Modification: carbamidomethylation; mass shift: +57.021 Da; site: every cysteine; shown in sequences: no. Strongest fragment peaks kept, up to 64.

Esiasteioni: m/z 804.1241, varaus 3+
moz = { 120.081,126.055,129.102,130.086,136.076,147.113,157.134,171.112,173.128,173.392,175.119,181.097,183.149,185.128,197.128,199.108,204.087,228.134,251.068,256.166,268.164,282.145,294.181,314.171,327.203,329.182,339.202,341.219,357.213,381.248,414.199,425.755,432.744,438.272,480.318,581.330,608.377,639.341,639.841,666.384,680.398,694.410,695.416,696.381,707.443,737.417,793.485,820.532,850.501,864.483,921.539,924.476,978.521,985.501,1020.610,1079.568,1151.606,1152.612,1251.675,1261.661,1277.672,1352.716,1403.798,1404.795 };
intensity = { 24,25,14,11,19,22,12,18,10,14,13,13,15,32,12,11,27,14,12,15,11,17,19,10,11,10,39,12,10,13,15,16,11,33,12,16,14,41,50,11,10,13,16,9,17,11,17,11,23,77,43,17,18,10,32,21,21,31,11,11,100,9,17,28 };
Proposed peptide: IAEPIGVVAAVIPTTNPTSTAIFK (probable)
PTMs: none | Elemental formula: C111H184N26O33 | Precursor mass error: -0.6 ppm | Share of listed intensity explained: 56% | Neutral mass: 2409.350 Da | Residues the ladder does not order: I1-A2, P4-G6, V8-A9, P13-T14, P17-T18, S19-I22
Fragment ions:
  120.08 F immonium
  129.10 y1-H2O
  130.09 y1-NH3
  147.11 y1
  157.13 a2
  171.11 internal IG
  181.10 internal PT-H2O
  185.13 b2
  199.11 internal PT
  256.17 internal GVV
  268.16 internal PIG
  294.18 y2
  314.17 b3
  327.20 internal GVVA
  341.22 internal VVAA
  381.25 internal AVIP
  414.20 internal PTTN
  432.74 y8(2+)
  581.33 b6
  639.34 y12(2+)
  639.84 y12(2+) M+1
  666.38 y6
  680.40 b7
  850.50 b9
  864.48 y8
  921.54 b10
  978.52 y9
  1020.61 b11
  1079.57 y10
  1277.67 y12

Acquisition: The sample: organism: human gut microbiota; material: fecal microbes (stool). The digest was prepared with trypsin. For these measurements the instrument was Orbitrap Fusion and fragmentation was done by HCD.